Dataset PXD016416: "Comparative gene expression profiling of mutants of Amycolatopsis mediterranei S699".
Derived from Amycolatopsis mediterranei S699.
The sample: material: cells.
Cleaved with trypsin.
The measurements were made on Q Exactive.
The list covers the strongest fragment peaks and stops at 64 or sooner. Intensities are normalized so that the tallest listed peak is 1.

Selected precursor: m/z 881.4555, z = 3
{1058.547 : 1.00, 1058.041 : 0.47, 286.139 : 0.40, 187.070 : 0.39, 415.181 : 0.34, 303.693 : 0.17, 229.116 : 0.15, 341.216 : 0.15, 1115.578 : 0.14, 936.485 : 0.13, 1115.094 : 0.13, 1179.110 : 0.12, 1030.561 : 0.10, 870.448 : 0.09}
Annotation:
341.216  y3
1030.561  y8
1058.041  y17 2+
1179.110  y19 2+
187.070  b2
286.139  b3
415.181  b4
870.448  y14-H2O 2+
229.116  int(VE)
1058.547  y17 2+ 13C
Peptide matches:
- DAVELPFLHADLYQEYQLRPPK (prob. 0.90)
Modified residues: none | Formula: C123H184N30O35 | Protein: AAA ATPase forming ring-shaped complexes (arc, A0A9R0NZF4) | Observed mass: 2641.345 Da | Stretches of unproven order: D1-A2, P6-Q14, E15-R19, P20-K22